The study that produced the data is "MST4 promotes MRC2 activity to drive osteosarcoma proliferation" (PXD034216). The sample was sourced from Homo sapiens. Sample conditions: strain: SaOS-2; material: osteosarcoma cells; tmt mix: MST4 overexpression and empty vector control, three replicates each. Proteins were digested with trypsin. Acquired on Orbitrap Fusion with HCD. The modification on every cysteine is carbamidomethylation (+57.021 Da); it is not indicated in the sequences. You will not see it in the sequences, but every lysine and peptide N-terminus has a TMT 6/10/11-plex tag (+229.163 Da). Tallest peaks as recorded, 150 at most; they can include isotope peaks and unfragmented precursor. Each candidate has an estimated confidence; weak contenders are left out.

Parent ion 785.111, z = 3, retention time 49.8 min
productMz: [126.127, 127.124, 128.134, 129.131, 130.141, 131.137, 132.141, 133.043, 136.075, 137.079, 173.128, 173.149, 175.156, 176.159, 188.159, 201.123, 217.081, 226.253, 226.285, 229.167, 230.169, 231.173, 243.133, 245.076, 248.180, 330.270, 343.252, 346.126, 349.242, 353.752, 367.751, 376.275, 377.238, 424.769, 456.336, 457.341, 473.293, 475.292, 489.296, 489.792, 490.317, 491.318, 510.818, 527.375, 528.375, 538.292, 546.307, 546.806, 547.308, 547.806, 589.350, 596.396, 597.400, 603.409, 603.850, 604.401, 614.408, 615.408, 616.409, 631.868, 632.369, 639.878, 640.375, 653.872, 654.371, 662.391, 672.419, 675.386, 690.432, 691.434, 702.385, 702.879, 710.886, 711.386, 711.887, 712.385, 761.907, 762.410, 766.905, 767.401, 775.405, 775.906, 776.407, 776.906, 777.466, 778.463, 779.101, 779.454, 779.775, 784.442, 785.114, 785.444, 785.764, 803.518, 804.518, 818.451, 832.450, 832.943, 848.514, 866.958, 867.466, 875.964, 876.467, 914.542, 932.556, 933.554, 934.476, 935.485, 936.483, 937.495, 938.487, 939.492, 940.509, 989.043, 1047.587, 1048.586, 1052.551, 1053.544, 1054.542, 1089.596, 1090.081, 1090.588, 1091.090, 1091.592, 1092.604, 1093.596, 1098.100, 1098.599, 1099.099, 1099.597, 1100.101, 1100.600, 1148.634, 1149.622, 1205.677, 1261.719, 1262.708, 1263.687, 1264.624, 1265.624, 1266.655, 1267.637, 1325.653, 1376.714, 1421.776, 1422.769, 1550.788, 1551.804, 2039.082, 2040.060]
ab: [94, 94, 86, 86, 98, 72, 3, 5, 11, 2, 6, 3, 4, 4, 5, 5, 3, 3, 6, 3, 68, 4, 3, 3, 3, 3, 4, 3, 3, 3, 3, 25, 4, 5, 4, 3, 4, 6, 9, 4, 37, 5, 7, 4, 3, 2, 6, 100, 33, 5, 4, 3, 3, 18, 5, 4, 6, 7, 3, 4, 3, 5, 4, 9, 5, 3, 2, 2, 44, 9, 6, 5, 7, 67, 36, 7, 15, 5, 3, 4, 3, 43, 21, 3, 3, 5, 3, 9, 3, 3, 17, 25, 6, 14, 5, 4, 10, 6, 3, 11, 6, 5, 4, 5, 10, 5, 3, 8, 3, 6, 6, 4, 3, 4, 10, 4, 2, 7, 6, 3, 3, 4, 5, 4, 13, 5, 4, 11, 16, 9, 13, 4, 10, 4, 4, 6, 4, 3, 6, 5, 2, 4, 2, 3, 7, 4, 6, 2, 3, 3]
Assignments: 126.127 (reporter ion); 127.124 (reporter ion); 128.134 (reporter ion); 129.131 (reporter ion); 130.141 (reporter ion); 131.137 (reporter ion); 132.141 (reporter ion 13C); 173.128 (int. LS-CO); 201.123 (int. LS); 217.081 (int. TD); 230.169 (cleaved tag); 231.173 (cleaved tag 13C); 243.133 (int. EL); 245.076 (int. ED); 346.126 (int. TDE); 349.242 (a1); 367.751 (b2 2+); 376.275 (y1); 377.238 (b1); 424.769 (b3 2+); 473.293 (y2-NH3); 489.296 (b4 2+); 490.317 (y2); 491.318 (y2 13C); 538.292 (b5-NH3 2+); 546.806 (b5 2+); 547.308 (b5 2+ 13C); 547.806 (b5 2+ 13C2); 653.872 (b7 2+); 654.371 (b7 2+ 13C); 672.419 (y4-H2O); 690.432 (y4); 691.434 (y4 13C); 702.385 (b8-H2O 2+); 711.386 (b8 2+); 711.887 (b8 2+ 13C); 712.385 (b8 2+ 13C2); 766.905 (b9-H2O 2+); 767.401 (b9-NH3 2+); 775.906 (b9 2+); 776.407 (b9 2+ 13C); 776.906 (b9 2+ 13C2); 779.101 (parent-H2O 3+); 785.114 (parent 3+); 785.444 (parent 3+ 13C); 803.518 (y5); 804.518 (y5 13C); 832.450 (b10 2+); 866.958 (b11-H2O 2+); 867.466 (b11-H2O 2+ 13C); 875.964 (b11 2+); 876.467 (b11 2+ 13C); 914.542 (y6-H2O); 932.556 (y6); 933.554 (y6 13C); 989.043 (y13 2+); 1047.587 (y7); 1048.586 (y7 13C); 1092.604 (b5); 1148.634 (y8); 1205.677 (b6); 1261.719 (y9); 1421.776 (b8); 1422.769 (b8 13C)
Peptide: FKNEDLTDELSLNK (0.99)
Calculated monoisotopic mass: 2352.3145 Da
Intensity explained: 76%
Bond coverage: 13 of 13
From protein: Dual specificity protein kinase TTK (TTK, P33981)
Neutral mass: 2352.311 Da
Order not shown by the fragments: none